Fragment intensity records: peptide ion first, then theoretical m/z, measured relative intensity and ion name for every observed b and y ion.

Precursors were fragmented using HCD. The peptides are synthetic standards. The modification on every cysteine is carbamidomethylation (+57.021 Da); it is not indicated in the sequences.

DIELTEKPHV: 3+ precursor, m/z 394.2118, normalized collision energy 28
```
118.086/22 y1;
229.118/17 b2;
255.145/9 y2;
305.171/3 y5²⁺;
352.198/34 y3;
355.695/34 y6²⁺;
412.237/39 y7²⁺;
476.759/100 y8²⁺;
480.293/16 y4;
533.301/8 y9²⁺;
609.336/16 y5;
710.383/53 y6;
823.467/3 y7
```

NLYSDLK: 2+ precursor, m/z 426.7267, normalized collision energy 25
```
147.113/7 y1;
228.134/17 b2;
260.197/30 y2;
313.163/2 y5²⁺;
369.705/3 y6²⁺;
375.224/5 y3;
391.198/5 b3;
462.256/29 y4;
625.319/100 y5;
738.403/7 y6
```

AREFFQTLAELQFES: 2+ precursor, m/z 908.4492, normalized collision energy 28
```
106.050/3 y1;
228.146/3 b2;
235.092/12 y2;
357.188/3 b3;
382.161/33 y3;
440.719/5 b7²⁺;
497.261/15 b8²⁺;
504.257/11 b4;
510.219/18 y4;
532.780/32 b9²⁺;
597.301/61 b10²⁺;
623.304/10 y5;
651.325/16 b5;
653.843/23 b11²⁺;
717.872/14 b12²⁺;
752.346/3 y6;
779.383/30 b6;
791.407/35 b13²⁺;
823.383/5 y7;
855.928/3 b14²⁺;
880.431/26 b7;
936.467/1 y8;
993.515/57 b8;
1064.552/57 b9;
1165.573/7 y10;
1193.595/100 b10;
1306.679/66 b11;
1434.738/71 b12;
1581.806/13 b13
```

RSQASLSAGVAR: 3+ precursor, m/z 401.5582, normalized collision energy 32
```
175.119/19 y1;
186.603/4 b3²⁺;
222.122/2 b4²⁺;
237.145/1 y5²⁺;
244.140/4 b2;
246.156/9 y2;
265.638/5 b5²⁺;
345.224/7 y3;
365.696/2 b7²⁺;
372.199/18 b3;
402.246/100 y4;
416.238/2 y9²⁺;
443.236/27 b4;
473.283/37 y5;
530.268/50 b5;
560.315/60 y6;
643.352/16 b6;
673.399/8 y7;
730.384/6 b7;
760.431/2 y8;
858.443/1 b9
```

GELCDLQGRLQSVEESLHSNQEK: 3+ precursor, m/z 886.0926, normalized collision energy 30
```
147.113/33 y1;
187.071/57 b2;
300.155/41 b3;
371.678/16 y6²⁺;
460.186/18 b4;
471.736/14 y8²⁺;
518.257/24 y4;
536.257/24 y9²⁺;
575.213/17 b5;
605.289/54 y5;
650.312/18 y11²⁺;
679.330/11 b12²⁺;
688.297/18 b6;
693.828/20 y12²⁺;
742.348/86 y6;
793.386/11 b14²⁺;
814.400/14 y14²⁺;
816.356/16 b7;
855.432/42 y7;
892.450/20 y15²⁺;
920.961/88 y16²⁺;
942.464/34 y8;
984.990/67 y17²⁺;
1026.494/22 b18²⁺;
1029.478/17 b9;
1041.532/50 y18²⁺;
1071.506/47 y9;
1099.046/97 y19²⁺;
1142.562/16 b10;
1179.061/100 y20²⁺;
1191.061/13 b21²⁺;
1200.549/63 y10;
1235.603/37 y21²⁺;
1255.582/29 b22²⁺;
1270.621/16 b11;
1299.618/18 y11;
1386.650/20 y12
```

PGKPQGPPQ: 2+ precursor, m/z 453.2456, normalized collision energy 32
```
147.076/28 y1;
155.081/34 b2;
244.129/100 y2;
283.176/37 b3;
331.685/12 b7²⁺;
341.182/50 y3;
376.208/16 y7²⁺;
380.229/19 b4;
398.203/28 y4;
508.288/29 b5;
526.262/8 y5;
565.309/20 b6;
662.362/19 b7;
751.410/15 y7;
808.431/39 y8
```

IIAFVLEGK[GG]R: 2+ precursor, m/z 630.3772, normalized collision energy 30
```
175.119/6 y1;
227.175/42 b2;
298.213/29 b3;
358.706/2 y5²⁺;
408.240/3 y6²⁺;
445.281/11 b4;
474.278/27 y3;
481.775/3 y7²⁺;
517.293/7 y8²⁺;
544.349/9 b5;
573.835/3 y9²⁺;
603.321/35 y4;
657.433/1 b6;
716.405/72 y5;
815.473/49 y6;
962.542/42 y7;
1033.579/100 y8;
1146.663/4 y9
```

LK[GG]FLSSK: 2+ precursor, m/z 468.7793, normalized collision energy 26
```
147.113/15 y1;
234.145/12 y2;
321.177/32 y3;
356.229/16 b2;
412.237/14 y6²⁺;
434.261/15 y4;
503.298/12 b3;
581.329/100 y5;
616.382/9 b4;
703.414/5 b5;
790.446/3 b6;
823.467/34 y6
```

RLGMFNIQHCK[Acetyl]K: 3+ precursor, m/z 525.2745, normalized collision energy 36
```
147.113/27 y1;
159.113/24 y2²⁺;
307.658/19 y4²⁺;
317.218/22 y2;
327.214/15 b3;
416.729/3 b7²⁺;
428.229/2 y6²⁺;
458.254/63 b4;
477.249/45 y3;
549.287/2 b9²⁺;
605.323/45 b5;
614.308/48 y4;
629.303/3 b10²⁺;
719.366/100 b6;
742.366/11 y5;
832.450/13 b7;
960.508/16 b8;
969.493/3 y7
```

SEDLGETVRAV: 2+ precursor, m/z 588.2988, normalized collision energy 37
```
118.086/1 y1;
189.123/2 y2;
217.082/59 b2;
332.109/84 b3;
345.224/11 y3;
444.293/10 y4;
545.341/32 y5;
674.383/18 y6;
731.405/100 y7;
844.489/28 y8;
959.516/35 y9
```

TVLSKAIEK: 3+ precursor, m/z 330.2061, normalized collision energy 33
```
147.113/78 y1;
201.123/39 b2;
276.155/49 y2;
294.689/8 y5²⁺;
338.205/14 y6²⁺;
389.239/47 y3;
394.747/14 y7²⁺;
460.277/80 y4;
588.372/35 y5;
675.404/100 y6;
788.488/8 y7
```

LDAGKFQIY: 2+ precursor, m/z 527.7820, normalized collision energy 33
```
182.081/100 y1;
229.118/81 b2;
295.165/23 y2;
300.155/7 b3;
357.177/5 b4;
485.272/9 b5;
632.340/14 b6;
698.387/6 y5;
755.409/19 y6;
760.399/70 b7;
826.446/44 y7;
873.483/13 b8;
941.473/37 y8
```

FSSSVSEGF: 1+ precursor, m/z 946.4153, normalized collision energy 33
```
166.086/25 y1;
223.108/57 y2;
235.108/100 b2;
322.140/26 b3;
352.150/12 y3;
409.172/27 b4;
439.182/29 y4;
508.240/10 b5;
595.272/17 b6
```